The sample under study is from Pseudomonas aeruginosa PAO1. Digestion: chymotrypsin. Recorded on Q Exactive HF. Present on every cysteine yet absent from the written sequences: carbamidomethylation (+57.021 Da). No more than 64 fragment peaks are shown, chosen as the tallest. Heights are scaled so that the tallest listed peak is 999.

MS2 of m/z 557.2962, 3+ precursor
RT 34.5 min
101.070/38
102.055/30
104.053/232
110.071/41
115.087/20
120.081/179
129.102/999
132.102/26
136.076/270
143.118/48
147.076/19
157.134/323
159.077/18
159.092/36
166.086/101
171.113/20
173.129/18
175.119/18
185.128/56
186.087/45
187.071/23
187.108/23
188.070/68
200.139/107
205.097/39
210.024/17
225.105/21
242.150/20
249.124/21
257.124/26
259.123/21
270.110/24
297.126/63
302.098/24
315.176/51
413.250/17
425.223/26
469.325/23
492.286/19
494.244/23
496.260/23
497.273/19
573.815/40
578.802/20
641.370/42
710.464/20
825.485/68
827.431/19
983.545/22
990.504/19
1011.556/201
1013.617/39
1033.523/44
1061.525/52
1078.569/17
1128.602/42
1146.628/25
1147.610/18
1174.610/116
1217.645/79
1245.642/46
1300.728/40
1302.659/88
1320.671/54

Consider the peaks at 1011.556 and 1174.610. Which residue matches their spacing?
A gap of 163.054 fits tyrosine (Y), residue mass 163.063.

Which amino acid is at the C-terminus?
The residue is phenylalanine (F).

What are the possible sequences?
ALKRIQDGEYAKMF
ID confidence: 0.99
Lower-ranked matches: -

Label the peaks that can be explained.
166.086 [y1], 297.126 [y2], 425.223 [y3], 496.260 [y4], 185.128 [b2], 469.325 [b4], 710.464 [b6], 825.485 [b7], 413.250 [b7^2], 1011.556 [b9], 1174.610 [b10], 1245.642 [b11], 497.273 [b9-18^2], 578.802 [b10-18^2], 157.134 [a2], 1146.628 [a10], 159.077 [internal GE-28], 187.071 [internal GE], 200.139 [internal AK], 242.150 [internal IQ], 302.098 [internal DGE], 494.244 [internal YAKM], 101.070 [immonium Q], 102.055 [immonium E], 104.053 [immonium M], 120.081 [immonium F], 136.076 [immonium Y]

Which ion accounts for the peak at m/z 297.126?
Assignment for m/z 297.126: y2, i.e. the last 2 residues (MF), charge 1+.